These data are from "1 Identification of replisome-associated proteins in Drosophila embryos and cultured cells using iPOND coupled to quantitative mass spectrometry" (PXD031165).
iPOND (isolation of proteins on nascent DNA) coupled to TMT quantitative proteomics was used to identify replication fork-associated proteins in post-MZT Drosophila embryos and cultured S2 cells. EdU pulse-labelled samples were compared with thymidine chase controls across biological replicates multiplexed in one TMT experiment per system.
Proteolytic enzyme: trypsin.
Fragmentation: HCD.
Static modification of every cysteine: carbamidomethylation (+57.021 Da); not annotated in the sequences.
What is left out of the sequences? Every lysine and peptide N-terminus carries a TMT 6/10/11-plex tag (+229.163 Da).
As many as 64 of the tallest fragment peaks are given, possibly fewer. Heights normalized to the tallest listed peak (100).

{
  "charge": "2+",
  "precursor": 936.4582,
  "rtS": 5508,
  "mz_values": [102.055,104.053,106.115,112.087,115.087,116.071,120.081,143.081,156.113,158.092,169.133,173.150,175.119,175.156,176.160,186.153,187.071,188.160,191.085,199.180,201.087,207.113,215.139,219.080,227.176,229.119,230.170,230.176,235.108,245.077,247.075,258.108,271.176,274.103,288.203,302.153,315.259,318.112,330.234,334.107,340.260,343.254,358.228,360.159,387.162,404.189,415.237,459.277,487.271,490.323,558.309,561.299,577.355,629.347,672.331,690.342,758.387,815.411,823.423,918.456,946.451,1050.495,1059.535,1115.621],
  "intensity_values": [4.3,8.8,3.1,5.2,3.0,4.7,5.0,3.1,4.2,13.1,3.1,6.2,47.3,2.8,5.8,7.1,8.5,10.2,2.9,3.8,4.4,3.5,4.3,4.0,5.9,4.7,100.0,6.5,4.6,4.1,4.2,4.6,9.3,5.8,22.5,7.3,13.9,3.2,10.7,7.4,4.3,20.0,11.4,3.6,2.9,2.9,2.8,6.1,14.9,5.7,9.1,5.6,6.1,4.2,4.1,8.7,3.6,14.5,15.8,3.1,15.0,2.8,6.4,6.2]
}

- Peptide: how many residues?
  14 residues.

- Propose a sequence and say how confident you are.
  1. LFSMDLMDESGEIR	0.99

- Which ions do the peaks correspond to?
  175.119 = y1, 288.203 = y2, 561.299 = y5, 690.342 = y6, 343.254 = b1, 490.323 = b2, 577.355 = b3, 823.423 = b5, 158.092 = y1-NH3, 271.176 = y2-NH3, 672.331 = y6-H2O, 315.259 = a1, 274.103 = internal-ESG, 334.107 = internal-SMD, 360.159 = internal-MDL, 102.055 = immonium E, 104.053 = immonium M, 112.087 = immonium R-NH3, 120.081 = immonium F, 230.170 = whole tag

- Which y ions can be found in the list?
  y1, y2, y5 and y6.

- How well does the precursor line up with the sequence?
  Theoretical m/z = 936.4577, thus error = +0.6 ppm.